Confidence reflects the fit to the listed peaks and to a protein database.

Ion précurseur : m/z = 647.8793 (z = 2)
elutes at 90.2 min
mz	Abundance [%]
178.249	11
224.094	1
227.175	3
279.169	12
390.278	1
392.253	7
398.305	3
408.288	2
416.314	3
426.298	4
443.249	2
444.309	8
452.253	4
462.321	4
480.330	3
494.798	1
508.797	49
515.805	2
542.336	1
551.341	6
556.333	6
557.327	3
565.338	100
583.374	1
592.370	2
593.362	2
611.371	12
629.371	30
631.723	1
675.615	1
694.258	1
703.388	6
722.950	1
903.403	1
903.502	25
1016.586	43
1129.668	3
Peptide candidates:
1. RVFSNVSIILF | probable, 90%
PTMs: none | Calculated monoisotopic mass: 1293.7445 Da | Share of listed intensity explained: 71% | Bond coverage: 4 of 10 | Order not fixed by the main ion series: R1-V6, S7-I8
Peak assignments: 227.175 = internal II, 279.169 = y2, 392.253 = y3, 443.249 = b8-18^2, 452.253 = b8^2, 508.797 = b9^2, 556.333 = b10-18^2, 565.338 = b10^2, 592.370 = y5, 703.388 = b6, 903.502 = b8, 1016.586 = b9, 1129.668 = b10

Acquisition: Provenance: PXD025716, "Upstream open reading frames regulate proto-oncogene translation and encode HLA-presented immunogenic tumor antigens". The sample is from Homo sapiens. Recorded for this sample: material: CD34-enriched hematopoietic progenitor cells from mobilized blood; clinical group: benign (no hematological malignancy); extract: HLA class I peptides (W6/32 immunoaffinity); method: nano-LC-MS/MS, Orbitrap Fusion Lumos, CID, positive. The analysis was done without digesting the sample with a protease. The fragmentation method was CID.